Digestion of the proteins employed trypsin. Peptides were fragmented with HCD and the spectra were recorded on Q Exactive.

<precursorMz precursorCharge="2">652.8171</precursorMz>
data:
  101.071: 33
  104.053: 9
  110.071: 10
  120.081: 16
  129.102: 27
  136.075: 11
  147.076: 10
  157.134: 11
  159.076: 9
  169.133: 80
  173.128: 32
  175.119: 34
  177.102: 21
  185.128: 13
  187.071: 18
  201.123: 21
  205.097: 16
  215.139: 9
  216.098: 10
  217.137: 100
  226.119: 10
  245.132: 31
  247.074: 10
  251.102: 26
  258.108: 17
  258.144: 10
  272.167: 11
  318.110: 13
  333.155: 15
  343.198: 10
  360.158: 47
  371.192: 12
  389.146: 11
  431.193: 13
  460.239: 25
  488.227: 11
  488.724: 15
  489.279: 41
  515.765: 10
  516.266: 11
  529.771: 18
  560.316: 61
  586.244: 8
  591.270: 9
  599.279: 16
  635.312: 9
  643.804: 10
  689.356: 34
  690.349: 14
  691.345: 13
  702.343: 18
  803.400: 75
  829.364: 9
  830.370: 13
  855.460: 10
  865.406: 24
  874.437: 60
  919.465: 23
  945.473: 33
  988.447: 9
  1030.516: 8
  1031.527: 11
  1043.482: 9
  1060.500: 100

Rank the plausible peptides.
LMDAANEAGSAVR
Confidence in the match: very high, 99%

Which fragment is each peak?
104.053 = immonium M; 159.076 = int SA; 175.119 = y1; 187.071 = int DA; 216.098 = int AGS; 217.137 = a2; 245.132 = b2; 247.074 = int MD; 258.108 = int DAA; 258.144 = int SAV; 318.110 = int MDA; 360.158 = b3; 389.146 = int MDAA; 431.193 = b4; 489.279 = y5; 560.316 = y6; 643.804 = p-H2O++; 689.356 = y7; 803.400 = y8; 874.437 = y9; 945.473 = y10; 1043.482 = y11-NH3; 1060.500 = y11

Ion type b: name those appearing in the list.
b2, b3 and b4.

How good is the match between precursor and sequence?
Theoretical m/z = 652.8168, thus error = +0.5 ppm.

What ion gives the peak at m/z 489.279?
It is y5 at m/z 489.279: the last 5 residues (GSAVR), charge 1+.

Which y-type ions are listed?
y1, y5, y6, y7, y8, y9, y10 and y11.